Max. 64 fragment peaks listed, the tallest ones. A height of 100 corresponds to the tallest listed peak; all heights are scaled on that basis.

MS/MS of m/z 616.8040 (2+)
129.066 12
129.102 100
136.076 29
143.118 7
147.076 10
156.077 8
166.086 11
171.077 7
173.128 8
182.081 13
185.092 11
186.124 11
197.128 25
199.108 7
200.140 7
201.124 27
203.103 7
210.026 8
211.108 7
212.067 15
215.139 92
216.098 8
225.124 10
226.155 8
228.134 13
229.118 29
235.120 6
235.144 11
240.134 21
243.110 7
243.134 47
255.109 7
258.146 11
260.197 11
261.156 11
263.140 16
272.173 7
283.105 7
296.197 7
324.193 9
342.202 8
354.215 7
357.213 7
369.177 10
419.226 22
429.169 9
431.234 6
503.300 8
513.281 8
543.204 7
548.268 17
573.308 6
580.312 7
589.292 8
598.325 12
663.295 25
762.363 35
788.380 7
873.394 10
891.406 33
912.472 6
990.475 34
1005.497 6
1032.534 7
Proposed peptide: EIVEVDEGTNK 99%
Modifications: none
Monoisotopic mass: 1231.5932 Da
Explained intensity: 47%
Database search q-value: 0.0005
Observed mass: 1231.593 Da
Cleavage: one end was not made by the enzyme
Annotation:
129.066 12 unknown
129.102 100 y1-18
136.076 29 unknown
143.118 7 unknown
147.076 10 unknown
156.077 8 unknown
166.086 11 unknown
171.077 7 unknown
173.128 8 unknown
182.081 13 unknown
185.092 11 unknown
186.124 11 unknown
197.128 25 unknown
199.108 7 unknown
200.140 7 unknown
201.124 27 unknown
203.103 7 unknown
210.026 8 unknown
211.108 7 unknown
212.067 15 unknown
215.139 92 a2
216.098 8 unknown
225.124 10 b2-18
226.155 8 unknown
228.134 13 unknown
229.118 29 unknown
235.120 6 unknown
235.144 11 unknown
240.134 21 unknown
243.110 7 unknown
243.134 47 b2
255.109 7 unknown
258.146 11 unknown
260.197 11 unknown
261.156 11 y2
263.140 16 unknown
272.173 7 unknown
283.105 7 unknown
296.197 7 unknown
324.193 9 b3-18
342.202 8 b3
354.215 7 unknown
357.213 7 unknown
369.177 10 unknown
419.226 22 y4
429.169 9 unknown
431.234 6 unknown
503.300 8 unknown
513.281 8 unknown
543.204 7 unknown
548.268 17 y5
573.308 6 unknown
580.312 7 unknown
589.292 8 unknown
598.325 12 unknown
663.295 25 y6
762.363 35 y7
788.380 7 unknown
873.394 10 y8-18
891.406 33 y8
912.472 6 unknown
990.475 34 y9
1005.497 6 unknown
1032.534 7 unknown

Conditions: The sample material stems from Caenorhabditis elegans. Sample details: strain: syp-4::ha(ie29); gfp::cosa-1(meIs8); genotype: HA-tagged SYP-4, GFP-tagged COSA-1; material: meiotic nuclei from germline; time: young adult (48 hours after L1); medium: peptone-enriched nematode growth medium with E. coli OP50; treatment: bait: anti-HA antibody (SYP-4::HA); extract: anti-HA immunoprecipitation, in-gel digestion. The enzyme used for digestion was chymotrypsin.